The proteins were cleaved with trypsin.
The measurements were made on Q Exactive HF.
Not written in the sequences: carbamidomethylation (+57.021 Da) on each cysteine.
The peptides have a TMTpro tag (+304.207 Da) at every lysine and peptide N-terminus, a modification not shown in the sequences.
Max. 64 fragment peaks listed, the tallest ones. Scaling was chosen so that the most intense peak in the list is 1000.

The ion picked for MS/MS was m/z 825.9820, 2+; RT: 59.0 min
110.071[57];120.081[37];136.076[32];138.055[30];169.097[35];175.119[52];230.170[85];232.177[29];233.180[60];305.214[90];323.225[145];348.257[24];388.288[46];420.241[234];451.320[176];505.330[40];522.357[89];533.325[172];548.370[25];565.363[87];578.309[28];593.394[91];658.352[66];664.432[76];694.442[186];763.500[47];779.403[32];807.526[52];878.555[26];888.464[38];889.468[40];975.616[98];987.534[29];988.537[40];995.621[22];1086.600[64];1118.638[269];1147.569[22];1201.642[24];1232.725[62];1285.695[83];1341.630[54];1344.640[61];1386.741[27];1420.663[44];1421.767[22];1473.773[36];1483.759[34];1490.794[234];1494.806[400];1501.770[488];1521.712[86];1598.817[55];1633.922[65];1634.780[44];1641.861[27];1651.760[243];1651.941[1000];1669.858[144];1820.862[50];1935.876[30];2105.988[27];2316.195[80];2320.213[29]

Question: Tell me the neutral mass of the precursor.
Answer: The expression (m/z − 1.00728) × 2 evaluates to 1649.949 Da.

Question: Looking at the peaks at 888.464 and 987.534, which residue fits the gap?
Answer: Measured gap 99.070 versus residue mass 99.068: a match to valine (V).

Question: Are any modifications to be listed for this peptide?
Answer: None.

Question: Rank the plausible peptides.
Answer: DIPEEVVNK (high, 99%)

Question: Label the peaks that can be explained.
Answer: 305.214 = whole tag; 420.241 = b1; 451.320 = y1; 505.330 = a2; 533.325 = b2; 565.363 = y2; 664.432 = y3; 763.500 = y4; 888.464 = b5; 889.468 = b5 M+1; 987.534 = b6; 1086.600 = b7; 1118.638 = y7

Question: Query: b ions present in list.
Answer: b1, b2, b5, b6 and b7.

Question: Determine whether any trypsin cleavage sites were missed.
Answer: Zero.

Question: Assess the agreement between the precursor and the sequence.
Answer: Using the theoretical m/z of 825.9815, one obtains an error of +0.6 ppm.

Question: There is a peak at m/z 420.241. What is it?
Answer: At m/z 420.241: b1, corresponding to the first residue (D), charge 1+.